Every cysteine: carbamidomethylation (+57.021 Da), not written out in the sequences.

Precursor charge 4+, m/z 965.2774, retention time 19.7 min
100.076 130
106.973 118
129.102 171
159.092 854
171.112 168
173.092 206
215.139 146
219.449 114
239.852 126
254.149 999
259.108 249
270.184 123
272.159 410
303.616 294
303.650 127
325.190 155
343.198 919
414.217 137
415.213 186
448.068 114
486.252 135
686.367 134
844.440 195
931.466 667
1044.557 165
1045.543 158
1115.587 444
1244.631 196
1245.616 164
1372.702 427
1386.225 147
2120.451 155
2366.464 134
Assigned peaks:
254.15: b3-H2O
343.20: b4
159.09: imm(W)
931.47: y9
1115.59: y11
1372.70: y13
272.16: b3
173.09: b2
1244.63: y12
844.44: y8
415.21: y3
129.10: y1-H2O
171.11: int(VA)
1044.56: y10
325.19: b4-H2O
215.14: int(IT)
414.22: int(INW)
486.25: y4
686.37: y6
270.18: int(VAV)
Proposed peptides:
#1 ATVAVYLESLQDTKITLIINWLQEALSSASLAHMK (0.90)
Modified residues: none; Molecular formula: C174H285N43O53S; Calculated monoisotopic mass: 3857.0649 Da; Precursor error: +4.0 ppm; Backbone bonds with an ion: 12 of 34; Taxon: Homo sapiens; Neutral mass: 3857.080 Da

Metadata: The material is from Homo sapiens. The peptides result from digestion with trypsin. The spectra were recorded with HCD fragmentation.